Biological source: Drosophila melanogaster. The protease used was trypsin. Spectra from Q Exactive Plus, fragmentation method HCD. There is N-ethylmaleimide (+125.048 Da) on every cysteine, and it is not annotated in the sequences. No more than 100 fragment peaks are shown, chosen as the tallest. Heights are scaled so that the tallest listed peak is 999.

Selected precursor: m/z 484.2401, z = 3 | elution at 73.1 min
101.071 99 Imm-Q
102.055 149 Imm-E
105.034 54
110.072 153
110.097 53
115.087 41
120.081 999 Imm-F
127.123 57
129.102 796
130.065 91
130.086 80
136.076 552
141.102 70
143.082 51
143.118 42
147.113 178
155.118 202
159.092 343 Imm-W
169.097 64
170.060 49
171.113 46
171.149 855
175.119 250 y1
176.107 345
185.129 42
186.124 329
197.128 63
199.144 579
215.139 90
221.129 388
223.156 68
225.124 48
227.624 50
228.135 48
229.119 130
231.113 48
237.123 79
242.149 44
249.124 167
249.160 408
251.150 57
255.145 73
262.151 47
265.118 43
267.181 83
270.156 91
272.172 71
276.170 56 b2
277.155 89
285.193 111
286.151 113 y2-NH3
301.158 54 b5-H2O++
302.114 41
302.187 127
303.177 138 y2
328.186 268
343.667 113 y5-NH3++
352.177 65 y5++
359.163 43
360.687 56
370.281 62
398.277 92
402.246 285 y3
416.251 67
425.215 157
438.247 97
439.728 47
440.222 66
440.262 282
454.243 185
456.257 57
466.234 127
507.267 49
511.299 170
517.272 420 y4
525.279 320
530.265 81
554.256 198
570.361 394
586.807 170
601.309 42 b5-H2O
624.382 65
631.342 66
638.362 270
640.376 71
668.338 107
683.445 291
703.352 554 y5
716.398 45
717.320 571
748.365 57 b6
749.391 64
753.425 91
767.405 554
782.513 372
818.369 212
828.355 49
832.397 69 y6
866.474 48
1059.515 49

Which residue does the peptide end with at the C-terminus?
R, arginine.

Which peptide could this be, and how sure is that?
- FKQNTEWDVQR	99%

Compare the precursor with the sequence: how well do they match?
The m/z should be 484.2406 in theory, so the error is -1.1 ppm.